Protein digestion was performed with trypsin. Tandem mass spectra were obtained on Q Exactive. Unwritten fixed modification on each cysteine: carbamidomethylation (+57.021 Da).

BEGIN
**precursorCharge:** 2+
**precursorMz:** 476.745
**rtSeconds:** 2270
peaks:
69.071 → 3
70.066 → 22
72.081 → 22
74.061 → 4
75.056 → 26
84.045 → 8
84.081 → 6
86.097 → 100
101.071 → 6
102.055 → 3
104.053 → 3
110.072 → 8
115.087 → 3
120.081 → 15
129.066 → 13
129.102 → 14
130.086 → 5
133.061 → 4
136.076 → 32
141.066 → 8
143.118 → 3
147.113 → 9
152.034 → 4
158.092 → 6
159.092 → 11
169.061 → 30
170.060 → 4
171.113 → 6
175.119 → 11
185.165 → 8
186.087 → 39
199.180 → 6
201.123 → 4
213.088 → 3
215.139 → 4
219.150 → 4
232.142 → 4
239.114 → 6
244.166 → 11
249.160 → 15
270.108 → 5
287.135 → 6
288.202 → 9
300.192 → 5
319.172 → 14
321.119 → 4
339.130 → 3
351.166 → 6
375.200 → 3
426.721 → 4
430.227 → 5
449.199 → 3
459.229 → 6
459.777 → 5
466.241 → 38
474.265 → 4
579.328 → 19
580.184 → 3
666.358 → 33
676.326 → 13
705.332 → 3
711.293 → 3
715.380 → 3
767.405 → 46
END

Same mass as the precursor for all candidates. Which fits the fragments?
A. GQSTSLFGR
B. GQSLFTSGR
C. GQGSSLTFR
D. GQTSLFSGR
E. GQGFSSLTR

D

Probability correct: 0.99
What each peak is:
m/z 74.06: imm T
m/z 84.05: imm Q-17
m/z 86.10: imm L/I
m/z 101.07: imm Q
m/z 120.08: imm F
m/z 158.09: a2
m/z 169.06: b2-17
m/z 175.12: y1
m/z 186.09: b2
m/z 201.12: int(SL)
m/z 232.14: y2
m/z 270.11: b3-17
m/z 287.14: b3
m/z 319.17: y3
m/z 375.20: y7-18^2
m/z 430.23: int(QTSL)
m/z 466.24: y4
m/z 579.33: y5
m/z 666.36: y6
m/z 767.41: y7